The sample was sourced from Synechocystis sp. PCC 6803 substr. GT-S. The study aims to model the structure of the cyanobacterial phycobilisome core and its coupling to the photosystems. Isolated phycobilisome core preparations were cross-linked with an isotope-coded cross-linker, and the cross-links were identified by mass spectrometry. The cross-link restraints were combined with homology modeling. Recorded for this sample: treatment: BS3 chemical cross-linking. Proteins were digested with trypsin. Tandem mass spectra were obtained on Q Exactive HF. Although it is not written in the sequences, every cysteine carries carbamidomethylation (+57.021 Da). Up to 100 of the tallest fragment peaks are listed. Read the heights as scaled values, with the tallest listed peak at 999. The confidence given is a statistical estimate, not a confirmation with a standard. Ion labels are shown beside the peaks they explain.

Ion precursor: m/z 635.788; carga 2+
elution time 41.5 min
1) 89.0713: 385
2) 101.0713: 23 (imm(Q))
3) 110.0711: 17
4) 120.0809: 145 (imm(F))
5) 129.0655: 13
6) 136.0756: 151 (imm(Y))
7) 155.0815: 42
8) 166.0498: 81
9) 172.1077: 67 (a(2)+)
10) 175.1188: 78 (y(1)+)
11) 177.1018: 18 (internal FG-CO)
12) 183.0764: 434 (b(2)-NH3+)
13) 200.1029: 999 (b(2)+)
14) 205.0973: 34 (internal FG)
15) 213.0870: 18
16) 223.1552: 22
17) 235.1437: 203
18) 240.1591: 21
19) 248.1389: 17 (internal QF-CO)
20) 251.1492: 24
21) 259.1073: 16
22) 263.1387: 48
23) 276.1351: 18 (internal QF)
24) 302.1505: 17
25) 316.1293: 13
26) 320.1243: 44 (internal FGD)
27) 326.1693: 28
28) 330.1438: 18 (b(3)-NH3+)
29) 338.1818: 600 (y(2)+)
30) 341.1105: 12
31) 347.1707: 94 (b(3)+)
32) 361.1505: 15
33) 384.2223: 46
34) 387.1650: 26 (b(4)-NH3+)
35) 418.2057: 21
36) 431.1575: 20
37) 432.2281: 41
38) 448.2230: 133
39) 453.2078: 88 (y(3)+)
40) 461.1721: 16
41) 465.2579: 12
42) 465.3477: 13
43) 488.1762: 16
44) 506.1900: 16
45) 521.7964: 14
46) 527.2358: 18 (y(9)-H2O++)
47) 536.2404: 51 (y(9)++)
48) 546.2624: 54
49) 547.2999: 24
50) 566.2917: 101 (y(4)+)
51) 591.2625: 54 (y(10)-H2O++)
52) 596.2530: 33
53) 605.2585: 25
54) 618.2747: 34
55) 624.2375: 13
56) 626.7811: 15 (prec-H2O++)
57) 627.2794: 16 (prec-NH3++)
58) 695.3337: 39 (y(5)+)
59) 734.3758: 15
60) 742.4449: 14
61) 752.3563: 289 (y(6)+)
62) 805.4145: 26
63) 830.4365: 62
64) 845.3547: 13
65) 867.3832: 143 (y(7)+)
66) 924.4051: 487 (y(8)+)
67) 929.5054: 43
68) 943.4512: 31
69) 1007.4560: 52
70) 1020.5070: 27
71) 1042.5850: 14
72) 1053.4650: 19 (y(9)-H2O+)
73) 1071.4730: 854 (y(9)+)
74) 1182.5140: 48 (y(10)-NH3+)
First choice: AQFGDGEIDYR
How sure: secure
Modifications: none | Calculated monoisotopic mass: 1269.5626 Da | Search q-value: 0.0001 | Organism: Synechocystis sp.